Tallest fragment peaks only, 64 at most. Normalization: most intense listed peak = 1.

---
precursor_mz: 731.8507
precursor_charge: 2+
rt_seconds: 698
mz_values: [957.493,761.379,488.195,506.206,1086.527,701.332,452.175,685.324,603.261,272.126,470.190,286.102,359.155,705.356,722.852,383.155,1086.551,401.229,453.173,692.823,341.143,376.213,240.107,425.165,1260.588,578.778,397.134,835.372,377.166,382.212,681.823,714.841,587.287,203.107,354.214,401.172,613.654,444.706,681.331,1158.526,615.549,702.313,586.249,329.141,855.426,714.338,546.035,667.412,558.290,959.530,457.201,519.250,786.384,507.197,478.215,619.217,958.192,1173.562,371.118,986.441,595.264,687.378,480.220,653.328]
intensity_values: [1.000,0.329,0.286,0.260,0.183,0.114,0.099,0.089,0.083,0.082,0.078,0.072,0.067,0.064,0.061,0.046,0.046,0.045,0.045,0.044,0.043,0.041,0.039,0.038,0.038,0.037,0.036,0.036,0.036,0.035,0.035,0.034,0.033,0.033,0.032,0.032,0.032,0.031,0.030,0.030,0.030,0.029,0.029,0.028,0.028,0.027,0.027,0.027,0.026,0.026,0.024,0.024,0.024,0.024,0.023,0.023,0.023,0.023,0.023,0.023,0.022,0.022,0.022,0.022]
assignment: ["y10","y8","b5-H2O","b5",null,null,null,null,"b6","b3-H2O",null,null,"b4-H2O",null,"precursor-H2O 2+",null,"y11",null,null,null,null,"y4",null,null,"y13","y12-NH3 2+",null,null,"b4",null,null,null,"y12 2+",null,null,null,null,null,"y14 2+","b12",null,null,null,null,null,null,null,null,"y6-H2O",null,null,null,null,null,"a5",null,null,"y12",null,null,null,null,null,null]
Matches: {"TTSSEPVGQAEATGK": "very high"}
Modified residues: none
Molecular formula: C59H99N17O26
Precursor mass error: -5.4 ppm
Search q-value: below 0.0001
Neutral mass: 1461.687 Da
Residues whose order the peaks leave open: G8-E11, T13-K15

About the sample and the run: The sample was taken from Bos taurus. Recorded for this sample: material: pool of 4 embryos; time: 4-6 cell stage. Peptides were generated by digestion with trypsin. Instrument of acquisition: timsTOF.